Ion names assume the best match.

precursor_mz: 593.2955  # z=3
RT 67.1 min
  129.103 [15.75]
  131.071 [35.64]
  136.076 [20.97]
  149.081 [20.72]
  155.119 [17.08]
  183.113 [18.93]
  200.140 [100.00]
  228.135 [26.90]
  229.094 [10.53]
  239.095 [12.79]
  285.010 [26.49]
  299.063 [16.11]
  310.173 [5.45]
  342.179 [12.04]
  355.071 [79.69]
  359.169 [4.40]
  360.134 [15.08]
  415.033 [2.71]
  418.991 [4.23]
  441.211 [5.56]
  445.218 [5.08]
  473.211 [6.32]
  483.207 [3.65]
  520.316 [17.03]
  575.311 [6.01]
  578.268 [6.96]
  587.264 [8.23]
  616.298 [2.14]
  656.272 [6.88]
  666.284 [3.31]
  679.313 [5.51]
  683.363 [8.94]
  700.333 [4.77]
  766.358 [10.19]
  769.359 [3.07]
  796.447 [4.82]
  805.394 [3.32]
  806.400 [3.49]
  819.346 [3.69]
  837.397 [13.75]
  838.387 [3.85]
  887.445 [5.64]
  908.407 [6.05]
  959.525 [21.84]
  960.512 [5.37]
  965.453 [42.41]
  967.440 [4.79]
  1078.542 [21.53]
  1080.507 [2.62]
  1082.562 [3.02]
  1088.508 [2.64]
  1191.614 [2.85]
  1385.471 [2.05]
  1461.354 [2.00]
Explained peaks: 310.17 is y2 +YK; 441.21 is y3 +M; 578.27 is y4 +H; 679.31 is y5 +T; 766.36 is y6 +S; 837.40 is y7 +A; 908.41 is y8 +A; 965.45 is y9 +G; 1078.54 is y10 +L; 1191.61 is y11 +L; 228.14 is b2 +NL; 359.17 is b3 +M; 473.21 is b4 +N; 587.26 is b5 +N; 700.33 is b6 +L; 129.10 is y1-H2O; 200.14 is a2; 445.22 is a4; 360.13 is int. MNN; 136.08 is imm Y
Proposed sequence: NLMNNLLGAASTHMYK, probability 99%
Modifications: none; Matched intensity: 46%; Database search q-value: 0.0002; Protein match: Eukaryotic translation initiation factor 3 subunit L (PF3D7_0612100, C6KSW5); Location: 536-551; Taxon: Plasmodium falciparum

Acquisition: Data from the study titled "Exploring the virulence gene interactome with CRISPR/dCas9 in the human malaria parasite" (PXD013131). The sample derives from Plasmodium falciparum 3D7. The study identifies proteins associated with var virulence gene regulatory elements in Plasmodium falciparum by targeting a tagged, catalytically inactive Cas9 to var promoters or introns, cross-linking, and immunoprecipitating chromatin for label-free proteomics. A non-targeted dCas9 strain served as background control, with replicate immunoprecipitations per strain. The peptides result from digestion with trypsin. Tandem mass spectra were obtained on Q Exactive HF-X by means of HCD fragmentation.